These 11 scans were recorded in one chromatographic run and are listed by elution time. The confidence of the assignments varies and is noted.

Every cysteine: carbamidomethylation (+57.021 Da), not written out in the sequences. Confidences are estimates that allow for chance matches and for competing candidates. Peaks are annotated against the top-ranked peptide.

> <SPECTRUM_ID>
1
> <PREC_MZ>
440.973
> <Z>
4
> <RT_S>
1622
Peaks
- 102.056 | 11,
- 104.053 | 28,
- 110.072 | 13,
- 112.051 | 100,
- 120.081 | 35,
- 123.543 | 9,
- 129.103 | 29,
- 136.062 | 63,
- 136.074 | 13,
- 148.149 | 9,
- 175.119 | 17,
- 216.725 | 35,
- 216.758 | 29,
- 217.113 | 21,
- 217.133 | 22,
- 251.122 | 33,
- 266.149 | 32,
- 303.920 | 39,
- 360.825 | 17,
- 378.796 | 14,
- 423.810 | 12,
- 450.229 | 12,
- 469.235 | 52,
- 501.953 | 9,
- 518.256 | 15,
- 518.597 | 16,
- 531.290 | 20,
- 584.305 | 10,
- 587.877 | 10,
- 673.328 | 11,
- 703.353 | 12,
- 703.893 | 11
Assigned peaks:
y1 +R: 175.119
y5: 531.290
y5++: 266.149
b2++ +KK: 129.103
y6-H2O: 584.305
E immonium: 102.056
Best hit: KKLEEEEEGSAPATSR
How sure: low, 60%

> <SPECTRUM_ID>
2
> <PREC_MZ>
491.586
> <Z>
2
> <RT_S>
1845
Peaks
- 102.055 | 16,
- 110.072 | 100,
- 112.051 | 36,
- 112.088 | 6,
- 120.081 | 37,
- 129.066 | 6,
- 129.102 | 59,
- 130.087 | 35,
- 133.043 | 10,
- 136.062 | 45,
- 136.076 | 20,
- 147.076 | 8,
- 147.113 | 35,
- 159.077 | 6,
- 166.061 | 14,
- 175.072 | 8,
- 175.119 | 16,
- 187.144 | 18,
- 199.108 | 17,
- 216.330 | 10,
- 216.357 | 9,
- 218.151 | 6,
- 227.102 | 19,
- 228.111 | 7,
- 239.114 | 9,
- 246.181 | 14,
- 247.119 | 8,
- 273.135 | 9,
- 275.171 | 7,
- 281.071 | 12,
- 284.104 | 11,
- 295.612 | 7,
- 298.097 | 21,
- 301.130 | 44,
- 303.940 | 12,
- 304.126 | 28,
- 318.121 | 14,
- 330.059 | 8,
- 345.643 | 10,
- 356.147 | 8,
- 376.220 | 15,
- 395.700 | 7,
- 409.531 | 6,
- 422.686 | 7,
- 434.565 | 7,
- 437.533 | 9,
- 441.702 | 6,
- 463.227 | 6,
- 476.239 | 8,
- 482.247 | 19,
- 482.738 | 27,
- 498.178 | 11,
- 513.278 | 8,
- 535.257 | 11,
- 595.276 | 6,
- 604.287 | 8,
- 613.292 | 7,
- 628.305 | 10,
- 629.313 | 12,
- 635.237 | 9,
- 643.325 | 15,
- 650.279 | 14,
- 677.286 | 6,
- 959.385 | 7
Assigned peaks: none made
Best hit: not identified
Several fragments fit a peptide of similar m/z: CHAEHTPEEEIDHTGAK (4+, m/z 490.97): y1 147.113, y2 218.151, y3 275.171, b2 298.097, y4 376.220, b4 498.178, y5 513.278, y6 628.305, b5 635.237

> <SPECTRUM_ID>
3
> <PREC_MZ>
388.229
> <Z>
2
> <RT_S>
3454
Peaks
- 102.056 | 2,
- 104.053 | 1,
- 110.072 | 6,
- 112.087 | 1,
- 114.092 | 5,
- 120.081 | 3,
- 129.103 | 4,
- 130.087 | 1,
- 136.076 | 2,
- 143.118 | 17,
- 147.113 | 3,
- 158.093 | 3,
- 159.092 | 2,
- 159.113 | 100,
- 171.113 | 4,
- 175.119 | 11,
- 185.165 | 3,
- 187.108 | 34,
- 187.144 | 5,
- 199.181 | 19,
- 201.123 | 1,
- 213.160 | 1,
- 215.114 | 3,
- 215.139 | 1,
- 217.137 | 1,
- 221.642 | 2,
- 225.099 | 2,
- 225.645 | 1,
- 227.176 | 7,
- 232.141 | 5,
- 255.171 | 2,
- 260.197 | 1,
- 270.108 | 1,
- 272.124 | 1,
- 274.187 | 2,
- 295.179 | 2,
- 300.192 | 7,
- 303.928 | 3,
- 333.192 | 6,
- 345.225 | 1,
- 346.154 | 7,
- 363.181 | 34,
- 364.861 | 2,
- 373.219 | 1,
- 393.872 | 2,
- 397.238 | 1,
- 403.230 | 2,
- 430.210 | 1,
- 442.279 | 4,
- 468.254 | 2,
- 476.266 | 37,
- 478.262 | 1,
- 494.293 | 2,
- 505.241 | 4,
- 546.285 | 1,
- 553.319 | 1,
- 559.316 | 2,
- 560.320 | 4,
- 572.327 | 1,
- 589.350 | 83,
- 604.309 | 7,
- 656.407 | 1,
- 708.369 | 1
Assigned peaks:
y1 +R: 175.119
y2 +G: 232.141
y3 +M: 363.181
y4 +I: 476.266
y5 +L: 589.350
y5++: 295.179
b2 +SV: 187.108
b3 +L: 300.192
y1-NH3: 158.093
y2-NH3: 215.114
y3-NH3: 346.154
y5-NH3: 572.327
a2: 159.113
VL-CO internal: 185.165
LI-CO internal: 199.181
VL internal: 213.160
LI internal: 227.176
M immonium: 104.053
R-NH3 immonium: 112.087
Best hit: SVLIMGR
How sure: medium, 75%

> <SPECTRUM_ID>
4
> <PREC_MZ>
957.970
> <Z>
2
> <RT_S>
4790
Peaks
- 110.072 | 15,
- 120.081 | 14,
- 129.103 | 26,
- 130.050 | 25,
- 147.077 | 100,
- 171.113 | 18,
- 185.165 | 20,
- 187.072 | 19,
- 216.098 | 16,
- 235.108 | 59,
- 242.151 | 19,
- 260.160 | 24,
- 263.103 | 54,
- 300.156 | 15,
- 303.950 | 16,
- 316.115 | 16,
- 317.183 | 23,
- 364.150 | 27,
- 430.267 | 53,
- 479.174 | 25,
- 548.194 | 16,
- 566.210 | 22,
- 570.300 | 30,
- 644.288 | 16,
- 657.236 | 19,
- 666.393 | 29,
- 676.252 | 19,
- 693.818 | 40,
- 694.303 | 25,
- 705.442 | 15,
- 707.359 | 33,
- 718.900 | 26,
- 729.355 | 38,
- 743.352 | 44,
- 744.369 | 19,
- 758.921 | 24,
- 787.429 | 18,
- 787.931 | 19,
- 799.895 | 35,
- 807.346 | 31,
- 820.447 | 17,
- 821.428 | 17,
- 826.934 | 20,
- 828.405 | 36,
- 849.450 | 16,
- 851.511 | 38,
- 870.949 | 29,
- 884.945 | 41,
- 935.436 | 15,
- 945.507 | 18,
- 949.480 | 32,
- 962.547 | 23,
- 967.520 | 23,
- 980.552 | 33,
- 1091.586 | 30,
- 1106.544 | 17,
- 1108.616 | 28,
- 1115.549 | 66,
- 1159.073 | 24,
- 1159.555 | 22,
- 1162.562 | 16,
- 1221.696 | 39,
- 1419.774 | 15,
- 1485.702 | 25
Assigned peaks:
y9: 1115.549
b6: 644.288
y15-NH3++: 884.945
Best hit: ESSPRSRPKDDLDQER
How sure: low, 60%
Likely co-fragmented peptide: IGEEQSPEDAEDGPPELLFIHGGHTAK (3+, m/z 958.46): b2 171.113, b3 300.156, y6 570.300, y7 707.359, y8 820.447, y13 1419.774

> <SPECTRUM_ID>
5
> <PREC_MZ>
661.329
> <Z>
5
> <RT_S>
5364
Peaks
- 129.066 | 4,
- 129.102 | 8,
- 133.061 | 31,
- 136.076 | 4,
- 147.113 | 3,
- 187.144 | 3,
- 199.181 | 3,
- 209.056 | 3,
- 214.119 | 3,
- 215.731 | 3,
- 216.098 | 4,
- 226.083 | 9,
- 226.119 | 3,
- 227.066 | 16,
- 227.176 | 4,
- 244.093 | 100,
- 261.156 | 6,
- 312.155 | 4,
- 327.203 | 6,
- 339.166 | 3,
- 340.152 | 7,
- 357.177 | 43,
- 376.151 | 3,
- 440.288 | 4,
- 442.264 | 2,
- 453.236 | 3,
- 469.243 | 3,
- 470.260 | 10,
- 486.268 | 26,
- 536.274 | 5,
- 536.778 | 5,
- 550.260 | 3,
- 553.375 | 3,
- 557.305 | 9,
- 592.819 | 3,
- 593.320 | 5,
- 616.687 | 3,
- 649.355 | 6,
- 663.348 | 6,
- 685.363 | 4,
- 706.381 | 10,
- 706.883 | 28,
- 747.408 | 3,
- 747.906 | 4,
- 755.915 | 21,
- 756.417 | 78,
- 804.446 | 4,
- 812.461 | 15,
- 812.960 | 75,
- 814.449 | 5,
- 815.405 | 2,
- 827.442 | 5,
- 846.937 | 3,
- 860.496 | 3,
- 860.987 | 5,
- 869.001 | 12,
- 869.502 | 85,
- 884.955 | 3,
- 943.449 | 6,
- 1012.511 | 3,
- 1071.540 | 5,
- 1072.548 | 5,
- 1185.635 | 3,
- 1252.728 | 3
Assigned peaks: none made
Best hit: none found
Several fragments fit a peptide of similar m/z: DQLIVNLLKEEQAPQNK (3+, m/z 660.70): y1 147.113, b2 244.093, y2 261.156, b3 357.177, b4 470.260, y4 486.268, y5 557.305, y6 685.363, y8 943.449, y9 1071.540

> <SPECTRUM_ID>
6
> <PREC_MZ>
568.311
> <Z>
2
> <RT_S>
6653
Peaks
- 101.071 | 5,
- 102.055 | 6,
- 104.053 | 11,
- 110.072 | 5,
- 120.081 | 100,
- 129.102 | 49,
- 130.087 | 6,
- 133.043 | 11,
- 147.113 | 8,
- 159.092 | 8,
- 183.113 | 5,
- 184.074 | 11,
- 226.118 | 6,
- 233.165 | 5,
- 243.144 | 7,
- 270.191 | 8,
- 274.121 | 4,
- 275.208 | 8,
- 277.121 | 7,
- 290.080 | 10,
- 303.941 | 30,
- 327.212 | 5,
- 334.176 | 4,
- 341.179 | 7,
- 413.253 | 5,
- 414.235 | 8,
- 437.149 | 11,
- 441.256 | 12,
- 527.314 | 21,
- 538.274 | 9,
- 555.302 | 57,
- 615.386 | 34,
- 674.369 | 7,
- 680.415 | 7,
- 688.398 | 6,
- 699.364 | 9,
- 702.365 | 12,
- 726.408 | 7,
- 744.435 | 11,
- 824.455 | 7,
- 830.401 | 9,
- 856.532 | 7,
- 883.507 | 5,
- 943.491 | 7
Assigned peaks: none made
Best hit: not identified

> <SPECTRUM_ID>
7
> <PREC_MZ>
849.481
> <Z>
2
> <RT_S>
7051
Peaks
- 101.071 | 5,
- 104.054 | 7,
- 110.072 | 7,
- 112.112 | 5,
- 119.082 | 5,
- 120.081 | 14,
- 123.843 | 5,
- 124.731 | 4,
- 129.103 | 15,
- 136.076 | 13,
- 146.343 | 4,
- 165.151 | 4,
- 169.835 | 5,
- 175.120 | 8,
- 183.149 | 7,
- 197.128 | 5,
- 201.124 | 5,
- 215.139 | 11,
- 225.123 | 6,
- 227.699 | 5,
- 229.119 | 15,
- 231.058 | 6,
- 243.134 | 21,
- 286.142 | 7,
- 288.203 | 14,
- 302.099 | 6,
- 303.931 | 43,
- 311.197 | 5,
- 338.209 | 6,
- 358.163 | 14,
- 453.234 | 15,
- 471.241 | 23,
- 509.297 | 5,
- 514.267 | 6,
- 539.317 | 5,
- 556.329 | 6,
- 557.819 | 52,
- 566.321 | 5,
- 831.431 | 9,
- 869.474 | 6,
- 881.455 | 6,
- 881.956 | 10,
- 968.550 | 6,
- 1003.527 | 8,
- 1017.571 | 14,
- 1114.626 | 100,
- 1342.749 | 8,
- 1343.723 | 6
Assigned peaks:
y1 +R: 175.120
y9: 1017.571
y9++: 509.297
y10 +P: 1114.626
y10++: 557.819
y12 +DL: 1342.749
b2 +EL: 243.134
b4 +ID: 471.241
b2-H2O: 225.123
b3-H2O: 338.209
b4-H2O: 453.234
b5-H2O: 566.321
a2: 215.139
VT internal: 201.124
ID internal: 229.119
F immonium: 120.081
Best hit: ELIDLPPFEIVTGVR
How sure: fairly high, 90%
Modifications: none

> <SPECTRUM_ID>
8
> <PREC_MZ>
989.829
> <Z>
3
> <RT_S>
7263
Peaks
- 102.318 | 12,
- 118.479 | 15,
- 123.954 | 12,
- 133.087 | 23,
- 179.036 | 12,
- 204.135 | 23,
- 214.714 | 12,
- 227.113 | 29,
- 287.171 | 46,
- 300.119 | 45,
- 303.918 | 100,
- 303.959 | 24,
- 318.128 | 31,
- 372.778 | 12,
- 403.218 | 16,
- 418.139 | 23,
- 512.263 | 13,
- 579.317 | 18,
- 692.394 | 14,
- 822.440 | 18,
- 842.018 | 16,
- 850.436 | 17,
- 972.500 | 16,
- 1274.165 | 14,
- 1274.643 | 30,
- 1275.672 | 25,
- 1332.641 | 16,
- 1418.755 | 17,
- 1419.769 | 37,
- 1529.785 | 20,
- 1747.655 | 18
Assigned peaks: none made
Best hit: unassigned

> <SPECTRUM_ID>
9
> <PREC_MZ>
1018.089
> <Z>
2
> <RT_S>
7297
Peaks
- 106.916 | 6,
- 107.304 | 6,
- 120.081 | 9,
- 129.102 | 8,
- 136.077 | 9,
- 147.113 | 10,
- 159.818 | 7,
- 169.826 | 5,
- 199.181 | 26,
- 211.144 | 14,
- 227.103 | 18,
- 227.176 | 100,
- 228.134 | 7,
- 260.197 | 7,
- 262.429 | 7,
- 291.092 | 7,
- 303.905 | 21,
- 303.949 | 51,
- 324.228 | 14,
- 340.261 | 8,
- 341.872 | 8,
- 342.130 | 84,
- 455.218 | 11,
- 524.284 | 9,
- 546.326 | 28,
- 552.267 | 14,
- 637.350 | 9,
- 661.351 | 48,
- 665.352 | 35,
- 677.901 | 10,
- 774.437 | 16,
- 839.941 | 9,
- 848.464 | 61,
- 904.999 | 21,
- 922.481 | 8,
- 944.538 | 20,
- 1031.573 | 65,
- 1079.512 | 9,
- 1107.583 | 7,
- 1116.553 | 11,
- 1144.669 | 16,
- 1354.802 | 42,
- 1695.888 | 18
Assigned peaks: none made
Best hit: none found

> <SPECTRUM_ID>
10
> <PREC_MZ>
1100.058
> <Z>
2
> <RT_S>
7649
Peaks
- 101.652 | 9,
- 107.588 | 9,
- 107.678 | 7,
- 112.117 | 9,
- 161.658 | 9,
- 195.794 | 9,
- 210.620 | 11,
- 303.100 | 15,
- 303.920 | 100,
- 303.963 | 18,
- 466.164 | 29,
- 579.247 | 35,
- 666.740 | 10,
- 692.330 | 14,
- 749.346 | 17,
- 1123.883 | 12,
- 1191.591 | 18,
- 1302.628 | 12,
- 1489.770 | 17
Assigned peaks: none made
Best hit: not identified

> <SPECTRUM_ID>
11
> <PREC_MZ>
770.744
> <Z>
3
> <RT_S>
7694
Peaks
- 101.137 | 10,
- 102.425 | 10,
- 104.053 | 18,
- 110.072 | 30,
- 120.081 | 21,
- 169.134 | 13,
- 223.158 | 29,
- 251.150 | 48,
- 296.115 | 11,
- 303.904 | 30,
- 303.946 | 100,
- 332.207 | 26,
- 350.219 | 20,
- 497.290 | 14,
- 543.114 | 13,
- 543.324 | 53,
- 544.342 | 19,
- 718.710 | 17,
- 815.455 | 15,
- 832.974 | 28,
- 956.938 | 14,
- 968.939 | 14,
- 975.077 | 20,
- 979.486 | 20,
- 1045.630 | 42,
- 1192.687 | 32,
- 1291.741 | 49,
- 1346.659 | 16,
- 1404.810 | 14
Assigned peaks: none made
Best hit: no reliable match

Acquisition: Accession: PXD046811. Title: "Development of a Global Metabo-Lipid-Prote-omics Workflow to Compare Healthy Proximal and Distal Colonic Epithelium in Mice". Organism: Mus musculus. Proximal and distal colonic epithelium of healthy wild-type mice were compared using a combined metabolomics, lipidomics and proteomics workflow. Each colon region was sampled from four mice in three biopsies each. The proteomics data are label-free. Recorded for this sample: genotype: wild type; health: healthy. Digestion protease: trypsin. Peptides were fragmented with HCD and the spectra were recorded on Q Exactive HF-X.